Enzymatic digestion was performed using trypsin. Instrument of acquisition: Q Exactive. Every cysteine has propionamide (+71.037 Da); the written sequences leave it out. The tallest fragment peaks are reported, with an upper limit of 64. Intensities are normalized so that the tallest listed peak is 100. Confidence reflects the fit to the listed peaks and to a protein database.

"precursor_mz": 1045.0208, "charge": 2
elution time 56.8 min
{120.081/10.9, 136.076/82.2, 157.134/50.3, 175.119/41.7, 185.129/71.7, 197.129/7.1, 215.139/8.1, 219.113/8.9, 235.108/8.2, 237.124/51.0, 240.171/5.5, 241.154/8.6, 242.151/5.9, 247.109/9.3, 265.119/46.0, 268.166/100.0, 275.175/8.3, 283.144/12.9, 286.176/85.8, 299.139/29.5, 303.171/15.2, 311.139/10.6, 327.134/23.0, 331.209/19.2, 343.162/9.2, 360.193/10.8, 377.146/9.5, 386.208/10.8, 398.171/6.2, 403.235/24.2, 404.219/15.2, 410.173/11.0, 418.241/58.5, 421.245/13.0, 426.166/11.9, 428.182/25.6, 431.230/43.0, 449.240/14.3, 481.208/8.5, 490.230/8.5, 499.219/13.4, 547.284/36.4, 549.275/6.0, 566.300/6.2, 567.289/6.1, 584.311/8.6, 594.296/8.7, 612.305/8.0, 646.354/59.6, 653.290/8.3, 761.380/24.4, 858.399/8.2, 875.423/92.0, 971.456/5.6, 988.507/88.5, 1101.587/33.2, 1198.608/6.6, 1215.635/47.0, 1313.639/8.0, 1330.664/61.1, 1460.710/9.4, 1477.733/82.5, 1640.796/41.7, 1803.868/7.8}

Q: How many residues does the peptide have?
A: 18 residues long.

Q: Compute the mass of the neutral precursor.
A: 2088.027 Da, i.e. (m/z − 1.00728) × 2.

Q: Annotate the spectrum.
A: imm F 120.081 | imm Y 136.076 | a2 157.134 | y1 175.119 | b2 185.129 | int LT-H2O 197.129 | int LT 215.139 | int TY-CO 237.124 | int TY-H2O 247.109 | int TY 265.119 | b3-H2O 268.166 | int YF-CO 283.144 | b3 286.176 | int YY-CO 299.139 | int YF 311.139 | int YY 327.134 | y3 331.209 | int DNL 343.162 | int FDN 377.146 | int TYY-H2O 410.173 | y4 418.241 | a4 421.245 | int YFD 426.166 | int TYY 428.182 | b4-H2O 431.230 | b4 449.240 | int FDNL 490.230 | y5 547.284 | a5 584.311 | b5-H2O 594.296 | b5 612.305 | y6 646.354 | y7 761.380 | y8-NH3 858.399 | y8 875.423 | y9 988.507 | y10 1101.587 | y11-NH3 1198.608 | y11 1215.635 | y12-NH3 1313.639 | y12 1330.664 | y13-NH3 1460.710 | y13 1477.733 | y14 1640.796 | y15 1803.868

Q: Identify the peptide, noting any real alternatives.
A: ALTYYFDNLINDVESGVR (99%)

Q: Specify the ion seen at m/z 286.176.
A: Peak at m/z 286.176, assigned b3: the first 3 residues (ALT), charge 1+.

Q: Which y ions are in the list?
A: y1, y3, y4, y5, y6, y7, y8, y9, y10, y11, y12, y13, y14 and y15.